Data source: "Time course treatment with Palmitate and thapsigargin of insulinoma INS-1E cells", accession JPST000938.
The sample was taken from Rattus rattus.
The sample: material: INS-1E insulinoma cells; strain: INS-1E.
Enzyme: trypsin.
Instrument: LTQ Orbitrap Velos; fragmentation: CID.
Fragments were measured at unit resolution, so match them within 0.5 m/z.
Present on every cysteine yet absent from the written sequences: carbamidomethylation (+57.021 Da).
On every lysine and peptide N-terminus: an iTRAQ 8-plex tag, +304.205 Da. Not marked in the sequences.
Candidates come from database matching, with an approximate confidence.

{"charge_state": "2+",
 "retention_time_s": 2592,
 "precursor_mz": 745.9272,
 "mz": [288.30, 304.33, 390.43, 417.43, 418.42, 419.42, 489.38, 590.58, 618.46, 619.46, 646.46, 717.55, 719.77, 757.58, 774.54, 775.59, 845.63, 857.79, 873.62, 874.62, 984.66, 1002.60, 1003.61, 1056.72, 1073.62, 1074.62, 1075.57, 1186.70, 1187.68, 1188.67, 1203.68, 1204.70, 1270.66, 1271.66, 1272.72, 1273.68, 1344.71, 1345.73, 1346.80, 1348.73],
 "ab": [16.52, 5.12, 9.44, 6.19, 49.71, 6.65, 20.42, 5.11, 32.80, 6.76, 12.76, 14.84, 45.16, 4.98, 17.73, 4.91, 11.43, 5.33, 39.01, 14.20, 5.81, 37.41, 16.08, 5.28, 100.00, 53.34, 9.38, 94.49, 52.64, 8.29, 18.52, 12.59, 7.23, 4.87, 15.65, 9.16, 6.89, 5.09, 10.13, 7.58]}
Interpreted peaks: 288.30 is y2 +LR, 417.43 is y3 +E, 646.46 is y5 +TQ, 774.54 is y6 +Q, 873.62 is y7 +V, 1002.60 is y8 +E, 1073.62 is y9 +A, 418.42 is b1 +L, 489.38 is b2 +A, 618.46 is b3 +E, 717.55 is b4 +V, 845.63 is b5 +Q, 1203.68 is b8 +TQE, 757.58 is y6-NH3, 984.66 is y8-H2O, 1186.70 is b8-NH3, 390.43 is a1, 590.58 is a3, 419.42 is b1 isotope, 619.46 is b3 isotope, 775.59 is y6 isotope, 874.62 is y7 isotope, 1003.61 is y8 isotope, 1187.68 is b8-NH3 isotope, 1204.70 is b8 isotope
Best match: LAEVQTQELR (99%)
Modified residues: only the fixed ones; Precursor error: -0.6 ppm; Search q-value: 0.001